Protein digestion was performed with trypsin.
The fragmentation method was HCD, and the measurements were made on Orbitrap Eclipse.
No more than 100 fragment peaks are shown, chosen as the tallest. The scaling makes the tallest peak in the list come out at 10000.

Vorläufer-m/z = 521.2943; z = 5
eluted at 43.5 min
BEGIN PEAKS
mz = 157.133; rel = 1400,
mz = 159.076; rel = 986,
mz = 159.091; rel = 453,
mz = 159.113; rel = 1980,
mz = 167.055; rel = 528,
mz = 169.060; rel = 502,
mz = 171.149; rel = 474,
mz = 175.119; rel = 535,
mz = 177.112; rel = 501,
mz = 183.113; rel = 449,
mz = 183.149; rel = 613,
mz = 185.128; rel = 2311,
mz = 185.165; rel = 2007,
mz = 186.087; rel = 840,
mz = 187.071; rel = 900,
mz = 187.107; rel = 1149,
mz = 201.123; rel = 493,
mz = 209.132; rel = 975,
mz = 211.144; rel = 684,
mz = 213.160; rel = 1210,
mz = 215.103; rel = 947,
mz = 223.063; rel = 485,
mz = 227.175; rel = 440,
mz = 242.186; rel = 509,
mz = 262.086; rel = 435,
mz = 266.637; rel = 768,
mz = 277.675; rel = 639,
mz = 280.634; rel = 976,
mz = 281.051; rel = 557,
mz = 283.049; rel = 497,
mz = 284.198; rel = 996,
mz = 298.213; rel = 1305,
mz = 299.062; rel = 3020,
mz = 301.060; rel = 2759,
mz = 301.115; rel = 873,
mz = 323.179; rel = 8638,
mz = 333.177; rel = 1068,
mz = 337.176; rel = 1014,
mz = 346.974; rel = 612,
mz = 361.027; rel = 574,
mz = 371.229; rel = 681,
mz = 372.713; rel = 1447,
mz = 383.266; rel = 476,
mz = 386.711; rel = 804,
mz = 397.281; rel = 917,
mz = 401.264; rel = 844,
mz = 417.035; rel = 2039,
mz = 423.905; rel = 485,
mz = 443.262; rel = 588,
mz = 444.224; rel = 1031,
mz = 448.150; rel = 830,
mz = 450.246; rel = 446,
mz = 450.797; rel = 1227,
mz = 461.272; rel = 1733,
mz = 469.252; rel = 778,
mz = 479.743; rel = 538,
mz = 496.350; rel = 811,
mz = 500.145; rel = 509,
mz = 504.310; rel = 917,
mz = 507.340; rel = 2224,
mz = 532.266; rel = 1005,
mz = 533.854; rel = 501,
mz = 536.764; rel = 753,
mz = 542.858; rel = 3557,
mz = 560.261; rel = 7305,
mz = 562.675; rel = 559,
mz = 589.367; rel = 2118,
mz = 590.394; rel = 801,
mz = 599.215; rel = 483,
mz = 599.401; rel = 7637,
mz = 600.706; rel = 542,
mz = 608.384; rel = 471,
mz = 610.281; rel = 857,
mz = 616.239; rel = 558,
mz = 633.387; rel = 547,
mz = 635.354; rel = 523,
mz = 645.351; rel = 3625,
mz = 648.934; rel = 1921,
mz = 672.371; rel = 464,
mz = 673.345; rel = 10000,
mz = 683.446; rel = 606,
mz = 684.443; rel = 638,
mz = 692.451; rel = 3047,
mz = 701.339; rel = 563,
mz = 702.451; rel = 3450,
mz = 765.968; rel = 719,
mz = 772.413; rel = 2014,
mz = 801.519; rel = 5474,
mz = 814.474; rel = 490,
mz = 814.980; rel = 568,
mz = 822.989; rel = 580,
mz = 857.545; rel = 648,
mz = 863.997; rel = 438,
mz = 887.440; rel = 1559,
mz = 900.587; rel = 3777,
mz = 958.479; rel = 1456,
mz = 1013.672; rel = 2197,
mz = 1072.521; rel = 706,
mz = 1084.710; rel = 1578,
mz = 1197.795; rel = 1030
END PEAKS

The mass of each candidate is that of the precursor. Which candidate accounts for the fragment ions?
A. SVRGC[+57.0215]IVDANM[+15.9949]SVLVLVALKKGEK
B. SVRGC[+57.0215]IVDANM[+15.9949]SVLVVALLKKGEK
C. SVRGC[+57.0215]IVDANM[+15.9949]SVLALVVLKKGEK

It's C: SVRGC[+57.0215]IVDANM[+15.9949]SVLALVVLKKGEK. Compare the matched b and y ions: 26 for A, 26 for B and 32 for C.

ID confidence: almost certain, 99%
Fragment matches:
int LA-CO	157.133
int DA-CO	159.076
a2+	159.113
int LA	185.128
int IV-CO	185.165
int AN	186.087
int DA	187.071
b2+	187.107
int IV	213.160
int VD	215.103
int LK	242.186
int NM[+15.9949]	262.086
b5++	280.634
int VLA	284.198
int LAL	298.213
int DAN	301.115
y3+	333.177
b6++	337.176
int SVLA	371.229
int ALVV	383.266
b7++	386.711
int VLAL	397.281
y7++	401.264
y4-H2O+	443.262
b8++	444.224
int DANM[+15.9949]	448.150
y8++	450.797
y4+	461.272
b9++	479.743
y9++	507.340
a5+	532.266
y10-H2O++	533.854
b10++	536.764
y10++	542.858
b5+	560.261
y5+	589.367
y11-H2O++	590.394
y11++	599.401
b11++	610.281
a6+	645.351
y12++	648.934
b6+	673.345
y13-H2O++	683.446
y6-H2O+	684.443
y13++	692.451
y6+	702.451
y14++	765.968
b7+	772.413
y7+	801.519
y15-NH3++	814.474
y15-NH3++ isotope	814.980
y15++	822.989
b8+	887.440
y8+	900.587
b9+	958.479
y9+	1013.672
b10+	1072.521
y10+	1084.710
y11+	1197.795